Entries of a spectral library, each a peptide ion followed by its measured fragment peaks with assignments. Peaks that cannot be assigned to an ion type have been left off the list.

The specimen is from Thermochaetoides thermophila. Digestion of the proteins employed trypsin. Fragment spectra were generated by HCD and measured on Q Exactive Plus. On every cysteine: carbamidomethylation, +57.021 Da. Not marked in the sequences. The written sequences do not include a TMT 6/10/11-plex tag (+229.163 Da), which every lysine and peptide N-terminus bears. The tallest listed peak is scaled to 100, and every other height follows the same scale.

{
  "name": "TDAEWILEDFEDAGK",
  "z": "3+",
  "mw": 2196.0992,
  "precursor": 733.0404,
  "msms": {"120.081": [18, "immonium F"],"159.091": [14, "immonium W"],"199.180": [2, "int IL-CO"],"215.139": [3, "int LE-CO"],"227.066": [3, "int ED-H2O"],"227.175": [2, "int IL"],"230.170": [8, "cleaved tag"],"235.107": [8, "int DF-CO"],"243.133": [7, "int LE"],"245.076": [5, "int ED"],"249.123": [2, "int FE-CO"],"263.102": [5, "int DF"],"277.117": [5, "int FE"],"340.150": [1, "int LED-H2O"],"358.160": [14, "int LED"],"374.134": [3, "int EDF-H2O"],"376.275": [15, "y1"],"392.144": [6, "int EDF"],"433.296": [62, "y2"],"446.244": [5, "b2"],"471.244": [2, "int ILED"],"504.333": [40, "y3"],"507.171": [2, "int DFED"],"517.281": [4, "b3"],"601.351": [3, "y4-H2O"],"618.327": [2, "a4"],"619.360": [52, "y4"],"646.324": [50, "b4"],"730.393": [7, "y5-H2O"],"748.403": [32, "y5"],"804.408": [11, "a5"],"832.403": [100, "b5"],"895.471": [15, "y6"],"917.492": [6, "a6"],"927.476": [2, "b6-H2O"],"945.486": [75, "b6"],"992.487": [3, "y7-H2O"],"1010.498": [15, "y7"],"1058.570": [17, "b7"],"1121.529": [4, "y8-H2O"],"1139.538": [9, "y8"],"1187.613": [8, "b8"],"1252.624": [5, "y9"],"1302.639": [15, "b9"]}
}
How sure: high

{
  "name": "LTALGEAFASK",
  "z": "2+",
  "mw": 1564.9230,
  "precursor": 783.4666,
  "msms": {"120.080": [34, "immonium F"],"230.170": [100, "cleaved tag"],"315.258": [16, "a1"],"343.254": [27, "b1"],"376.274": [81, "y1"],"444.302": [11, "b2"],"463.308": [15, "y2"],"515.337": [19, "b3"],"534.343": [14, "y3"],"628.424": [20, "b4"],"752.448": [17, "y5"],"774.461": [11, "parent-H2O^2"],"774.963": [13, "parent-H2O^2 isotope"],"814.484": [17, "b6"],"881.496": [11, "y6"],"885.522": [12, "b7"],"938.517": [25, "y7"],"1051.595": [17, "y8"],"1122.633": [15, "y9"],"1223.688": [27, "y10"]}
}
How sure: high

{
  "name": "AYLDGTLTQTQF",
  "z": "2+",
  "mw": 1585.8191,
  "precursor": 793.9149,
  "msms": {"101.071": [5, "immonium Q"],"120.080": [7, "immonium F"],"166.086": [6, "y1"],"212.103": [16, "int TQ-H2O"],"230.113": [42, "int TQ"],"230.170": [17, "cleaved tag"],"276.133": [27, "y2-H2O"],"277.118": [23, "y2-NH3"],"294.144": [8, "y2"],"301.207": [9, "b1"],"313.150": [10, "int TQT-H2O"],"331.160": [5, "int TQT"],"378.164": [4, "y3-NH3"],"395.191": [5, "y3"],"464.270": [16, "b2"],"577.353": [19, "b3"],"692.381": [52, "b4"],"749.403": [25, "b5"],"822.455": [15, "a6"],"832.439": [35, "b6-H2O"],"850.449": [100, "b6"],"935.539": [13, "a7"],"945.523": [15, "b7-H2O"],"963.533": [61, "b7"],"1036.588": [5, "a8"],"1046.570": [22, "b8-H2O"],"1064.581": [28, "b8"],"1164.644": [4, "a9"],"1174.632": [6, "b9-H2O"],"1192.639": [14, "b9"],"1275.672": [5, "b10-H2O"]}
}
How sure: high